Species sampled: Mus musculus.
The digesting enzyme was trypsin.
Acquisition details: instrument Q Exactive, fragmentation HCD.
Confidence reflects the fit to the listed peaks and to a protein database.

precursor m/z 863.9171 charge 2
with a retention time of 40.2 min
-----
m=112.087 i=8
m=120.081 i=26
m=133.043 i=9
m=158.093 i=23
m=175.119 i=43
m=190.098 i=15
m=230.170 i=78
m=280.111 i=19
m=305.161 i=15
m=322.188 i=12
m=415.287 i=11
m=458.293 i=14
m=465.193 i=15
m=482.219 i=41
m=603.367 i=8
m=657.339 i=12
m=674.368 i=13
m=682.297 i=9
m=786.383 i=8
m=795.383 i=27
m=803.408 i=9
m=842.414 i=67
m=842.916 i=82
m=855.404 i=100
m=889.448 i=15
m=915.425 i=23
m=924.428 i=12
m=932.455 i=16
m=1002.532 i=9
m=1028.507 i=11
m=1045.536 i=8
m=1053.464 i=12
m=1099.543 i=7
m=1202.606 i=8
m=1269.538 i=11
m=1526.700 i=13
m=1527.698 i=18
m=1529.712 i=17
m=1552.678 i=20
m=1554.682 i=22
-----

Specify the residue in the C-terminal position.
R (arginine).

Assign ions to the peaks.
y1+ +R (175.119), y2+ +F (322.188), y3+ +C[Carbamidomethyl] (482.219), y5+ +AE (682.297), y6+ +L (795.383), y7+ +E (924.428), y8+ +E (1053.464), y10+ +SE (1269.538), b3+ +[TMT6plex]-K[Succinyl]SE (674.368), b4+ +E (803.408), b5+ +E (932.455), b6+ +L (1045.536), b10+ (1552.678), y1-NH3+ (158.093), y2-NH3+ (305.161), y3-NH3+ (465.193), b3-NH3+ (657.339), b4-NH3+ (786.383), b5-NH3+ (915.425), b6-NH3+ (1028.507), b7-NH3+ (1099.543), precursor-NH3++ (855.404), imm(R-NH3) (112.087), imm(F) (120.081), imm(C(cam)) (133.043), whole tag (230.170)

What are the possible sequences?
[TMT6plex]-K[Succinyl]SEEELAEC[Carbamidomethyl]FR, 0.90

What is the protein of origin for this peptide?
Troponin C, skeletal muscle (Tnnc2, P20801), residues 91 to 101.

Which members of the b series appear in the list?
b3, b4, b5, b6 and b10.

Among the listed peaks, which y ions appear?
y1, y2, y3, y5, y6, y7, y8 and y10.